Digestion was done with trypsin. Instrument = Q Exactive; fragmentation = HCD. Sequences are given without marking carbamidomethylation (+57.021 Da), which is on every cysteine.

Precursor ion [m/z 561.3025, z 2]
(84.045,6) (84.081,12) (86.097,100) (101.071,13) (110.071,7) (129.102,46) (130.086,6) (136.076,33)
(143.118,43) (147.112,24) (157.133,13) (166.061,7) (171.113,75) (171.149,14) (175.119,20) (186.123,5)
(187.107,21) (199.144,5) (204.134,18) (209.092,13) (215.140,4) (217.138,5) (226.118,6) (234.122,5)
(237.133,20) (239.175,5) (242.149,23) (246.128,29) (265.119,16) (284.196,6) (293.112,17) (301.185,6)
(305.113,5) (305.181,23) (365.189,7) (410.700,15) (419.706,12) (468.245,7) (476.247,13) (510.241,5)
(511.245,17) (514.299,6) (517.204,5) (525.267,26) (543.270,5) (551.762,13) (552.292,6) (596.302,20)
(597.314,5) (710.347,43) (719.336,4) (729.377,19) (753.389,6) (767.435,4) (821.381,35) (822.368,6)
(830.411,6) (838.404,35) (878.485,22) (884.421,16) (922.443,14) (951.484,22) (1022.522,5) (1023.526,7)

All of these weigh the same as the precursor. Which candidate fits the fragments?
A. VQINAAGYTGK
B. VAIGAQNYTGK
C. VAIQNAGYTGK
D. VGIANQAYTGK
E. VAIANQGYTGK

C
Number of matched b and y ions: 7 for A, 12 for B, 14 for C, 5 for D and 12 for E.

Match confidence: 0.99
Annotated peaks:
ion	m/z
y1	147.112
y2	204.134
y3	305.181
y4	468.245
y5	525.267
y6	596.302
y7	710.347
y8	838.404
y8++	419.706
y9	951.484
y9++	476.247
y10	1022.522
b2	171.113
b3	284.196
y1-H2O	129.102
y1-NH3	130.086
y2-H2O	186.123
y2-NH3	187.107
y8-NH3	821.381
y8-H2O++	410.700
a2	143.118
precursor-H2O++	552.292
internal IQ	242.149
internal YT	265.119
immonium Q-NH3	84.045
immonium K-NH3	84.081
immonium L/I	86.097
immonium Q	101.071
immonium Y	136.076